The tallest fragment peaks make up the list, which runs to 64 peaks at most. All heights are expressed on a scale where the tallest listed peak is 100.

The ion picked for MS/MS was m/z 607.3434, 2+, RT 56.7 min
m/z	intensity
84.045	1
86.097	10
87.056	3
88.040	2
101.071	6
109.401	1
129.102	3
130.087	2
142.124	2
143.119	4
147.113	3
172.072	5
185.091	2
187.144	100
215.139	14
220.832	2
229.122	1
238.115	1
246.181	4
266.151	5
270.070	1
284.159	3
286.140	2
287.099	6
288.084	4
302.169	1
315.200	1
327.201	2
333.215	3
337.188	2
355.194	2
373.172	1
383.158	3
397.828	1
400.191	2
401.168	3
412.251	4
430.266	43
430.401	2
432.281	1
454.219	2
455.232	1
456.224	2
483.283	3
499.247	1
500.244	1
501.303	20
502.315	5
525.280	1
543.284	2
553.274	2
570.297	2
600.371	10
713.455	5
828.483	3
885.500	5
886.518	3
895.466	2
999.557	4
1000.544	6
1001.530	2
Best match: TLNGDLVAPSVK
Confidence in the match: 0.99
Modified residues: none
Chemical formula: C53H92N14O18
Monoisotopic mass: 1212.6714 Da
Precursor mass error: +0.7 ppm
Bonds covered: 10 of 11
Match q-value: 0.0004
Stretches of unproven order: T1-L2
Peaks accounted for:
  86.097 imm(L/I)
  87.056 imm(N)
  88.040 imm(D)
  129.102 y1-H2O
  130.087 y1-NH3
  147.113 y1
  172.072 internal-NG
  185.091 internal-PS
  187.144 a2
  215.139 b2
  246.181 y2
  266.151 internal-PSV-H2O
  284.159 internal-PSV
  286.140 internal-GDL
  287.099 internal-NGD
  315.200 y3-H2O
  333.215 y3
  412.251 y4-H2O
  430.266 y4
  501.303 y5
  600.371 y6
  713.455 y7
  828.483 y8
  885.500 y9

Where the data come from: Species in the dataset: Streptococcus pneumoniae TIGR4 and Streptococcus pneumoniae D39. Protein cleavage by trypsin. Instrument = Q Exactive HF; fragmentation = HCD.